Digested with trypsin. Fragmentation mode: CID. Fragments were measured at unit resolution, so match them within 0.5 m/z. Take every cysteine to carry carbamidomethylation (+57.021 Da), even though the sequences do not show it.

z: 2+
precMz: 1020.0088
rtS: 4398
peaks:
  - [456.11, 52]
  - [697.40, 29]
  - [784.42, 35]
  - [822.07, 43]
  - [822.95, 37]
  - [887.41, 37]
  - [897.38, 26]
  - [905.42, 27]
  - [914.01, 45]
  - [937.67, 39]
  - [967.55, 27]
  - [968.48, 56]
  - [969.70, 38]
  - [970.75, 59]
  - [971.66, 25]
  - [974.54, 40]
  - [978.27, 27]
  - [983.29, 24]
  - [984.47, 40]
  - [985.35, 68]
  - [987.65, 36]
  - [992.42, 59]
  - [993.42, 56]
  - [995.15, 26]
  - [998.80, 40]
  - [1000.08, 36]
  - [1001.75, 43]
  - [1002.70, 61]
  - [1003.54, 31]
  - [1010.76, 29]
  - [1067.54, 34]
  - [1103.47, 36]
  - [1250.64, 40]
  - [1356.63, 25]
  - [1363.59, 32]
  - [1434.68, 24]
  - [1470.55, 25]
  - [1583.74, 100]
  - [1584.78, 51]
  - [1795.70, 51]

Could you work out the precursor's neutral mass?
2038.003 Da, which is the difference m/z − 1.00728 multiplied by 2.

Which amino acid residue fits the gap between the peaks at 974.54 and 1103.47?
Delta = 128.93; match: glutamate (E) (residue mass 129.04).

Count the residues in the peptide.
18 residues in total.

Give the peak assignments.
456.11,y4
887.41,y8
974.54,y9
1103.47,y10
1250.64,y11
1363.59,y12
1434.68,y13
914.01,y16 2+
1356.63,b12
1470.55,b13
1583.74,b14
1795.70,b16
905.42,y16-H2O 2+ or y16-NH3 2+
1010.76,precursor-H2O 2+
1584.78,b14 isotope

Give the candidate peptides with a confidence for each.
LVYQTALM(+15.99)ESGFNLPDPK [near certain, 99%]

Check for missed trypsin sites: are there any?
No missed cleavages.

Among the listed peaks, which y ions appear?
y4, y8, y9, y10, y11, y12, y13 and y16.

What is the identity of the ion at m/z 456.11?
That peak, m/z 456.11, is y4: the last 4 residues (PDPK), charge 1+.

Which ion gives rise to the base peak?
Assignment for m/z 1583.74: b14, i.e. the first 14 residues (LVYQTALMESGFNL), charge 1+.